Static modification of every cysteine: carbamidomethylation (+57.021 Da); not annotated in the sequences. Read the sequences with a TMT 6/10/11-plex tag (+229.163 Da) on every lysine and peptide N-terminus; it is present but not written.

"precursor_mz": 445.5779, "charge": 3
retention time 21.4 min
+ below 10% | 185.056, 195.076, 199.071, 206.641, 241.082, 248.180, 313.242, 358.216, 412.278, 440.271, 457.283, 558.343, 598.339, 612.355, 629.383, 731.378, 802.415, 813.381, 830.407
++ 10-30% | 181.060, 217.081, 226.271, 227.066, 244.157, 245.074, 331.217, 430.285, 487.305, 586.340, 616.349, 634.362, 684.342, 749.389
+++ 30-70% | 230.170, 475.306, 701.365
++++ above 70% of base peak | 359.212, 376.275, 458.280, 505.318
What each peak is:
m/z 376.275: y1 +K
m/z 505.318: y2 +E
m/z 634.362: y3 +E
m/z 749.389: y4 +D
m/z 359.212: b1 +E
m/z 458.280: b2 +V
m/z 586.340: b3 +Q
m/z 701.365: b4 +D
m/z 830.407: b5 +E
m/z 487.305: y2-H2O
m/z 244.157: y2-H2O 2+
m/z 616.349: y3-H2O
m/z 731.378: y4-H2O
m/z 440.271: b2-H2O
m/z 684.342: b4-NH3
m/z 813.381: b5-NH3
m/z 331.217: a1
m/z 430.285: a2
m/z 558.343: a3
m/z 802.415: a5
m/z 217.081: int. DE-CO
m/z 227.066: int. DE-H2O
m/z 245.074: int. DE
m/z 230.170: whole tag
Top hit: EVQDEEK (very high, 99%)
Modified residues: only the fixed ones | Formula: C51[13C]8H97N11[15N]2O21 | Intensity explained: 83% | Backbone bonds with an ion: 6 of 6 | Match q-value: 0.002 | Taxon: Homo sapiens | Neutral mass: 1333.712 Da | Residues the ladder does not order: none

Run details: The origin of the sample is Homo sapiens. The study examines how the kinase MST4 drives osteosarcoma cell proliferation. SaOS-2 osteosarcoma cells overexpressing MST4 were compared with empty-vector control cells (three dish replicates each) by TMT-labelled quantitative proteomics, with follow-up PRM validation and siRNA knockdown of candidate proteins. Experimental condition: strain: SaOS-2; material: osteosarcoma cells; tmt mix: MST4 overexpression and empty vector control, three replicates each. Proteins were cut into peptides with trypsin. These are HCD spectra acquired on Orbitrap Fusion.